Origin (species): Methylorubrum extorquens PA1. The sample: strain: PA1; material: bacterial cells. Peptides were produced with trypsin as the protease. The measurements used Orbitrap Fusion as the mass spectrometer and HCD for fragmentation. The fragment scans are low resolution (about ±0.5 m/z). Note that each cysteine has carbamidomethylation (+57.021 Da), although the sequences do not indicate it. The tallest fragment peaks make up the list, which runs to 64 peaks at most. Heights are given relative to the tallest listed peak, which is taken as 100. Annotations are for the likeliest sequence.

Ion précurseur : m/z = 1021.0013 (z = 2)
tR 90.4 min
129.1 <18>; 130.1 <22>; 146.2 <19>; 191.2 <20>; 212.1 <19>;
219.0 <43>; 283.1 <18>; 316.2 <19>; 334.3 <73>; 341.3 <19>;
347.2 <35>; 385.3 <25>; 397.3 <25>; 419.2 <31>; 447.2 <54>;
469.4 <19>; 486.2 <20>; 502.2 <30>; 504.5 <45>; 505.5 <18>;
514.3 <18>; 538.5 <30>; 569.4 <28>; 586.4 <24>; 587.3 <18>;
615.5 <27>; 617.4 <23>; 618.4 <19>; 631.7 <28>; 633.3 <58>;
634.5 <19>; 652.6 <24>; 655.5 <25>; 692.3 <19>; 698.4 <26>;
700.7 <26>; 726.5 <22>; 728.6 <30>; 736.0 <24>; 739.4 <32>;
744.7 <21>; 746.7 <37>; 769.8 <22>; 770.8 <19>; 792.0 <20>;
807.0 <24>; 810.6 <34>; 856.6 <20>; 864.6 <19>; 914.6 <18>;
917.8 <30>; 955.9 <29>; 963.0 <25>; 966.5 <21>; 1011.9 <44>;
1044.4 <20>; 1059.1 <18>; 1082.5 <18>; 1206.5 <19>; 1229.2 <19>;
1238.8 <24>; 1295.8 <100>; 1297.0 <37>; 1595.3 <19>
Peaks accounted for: y1-H2O (129.1) | y1-NH3 (130.1) | a2 (191.2) | b2 (219.0) | b3-H2O (316.2) | b3 (334.3) | y3 (347.2) | a4 (419.2) | b4 (447.2) | b5-H2O (486.2) | b5 (504.5) | b6-H2O (615.5) | b6 (633.3) | y6 (652.6) | b7-H2O (728.6) | b7 (746.7) | y15^2 (769.8) | y8 (856.6) | precursor-H2O^2 (1011.9) | y12 (1238.8) | y13 (1295.8) | y13 iso1 (1297.0)
Possible peptides:
#1 M[Oxidation]ADIGELGPGEVGFFTGSIK [0.99]
PTMs: oxidation on M1
Formula: C91H141N21O30S
Taxon: Methylorubrum extorquens
Measured neutral mass: 2039.988 Da